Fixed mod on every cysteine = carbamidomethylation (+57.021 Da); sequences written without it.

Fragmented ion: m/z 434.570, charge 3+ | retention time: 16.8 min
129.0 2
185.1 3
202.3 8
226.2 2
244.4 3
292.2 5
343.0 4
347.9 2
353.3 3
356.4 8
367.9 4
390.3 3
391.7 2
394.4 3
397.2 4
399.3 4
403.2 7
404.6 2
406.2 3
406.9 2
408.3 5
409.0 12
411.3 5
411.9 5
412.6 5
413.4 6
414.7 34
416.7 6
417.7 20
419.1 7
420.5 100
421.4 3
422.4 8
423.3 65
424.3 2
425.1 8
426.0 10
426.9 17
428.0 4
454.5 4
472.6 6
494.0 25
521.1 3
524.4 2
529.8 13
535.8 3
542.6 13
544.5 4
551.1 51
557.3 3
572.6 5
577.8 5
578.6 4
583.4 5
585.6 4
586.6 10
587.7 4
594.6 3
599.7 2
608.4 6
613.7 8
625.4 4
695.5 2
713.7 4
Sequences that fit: no reliable match

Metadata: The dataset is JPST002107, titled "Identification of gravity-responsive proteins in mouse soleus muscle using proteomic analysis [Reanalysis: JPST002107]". This one is from Mus musculus. Recorded for this sample: strain: C57BL/6J; material: soleus muscle; treatment: hindlimb unloading. Protease used: trypsin. Recorded on LTQ Orbitrap Elite. MS2 resolution: low (0.5 m/z tolerance).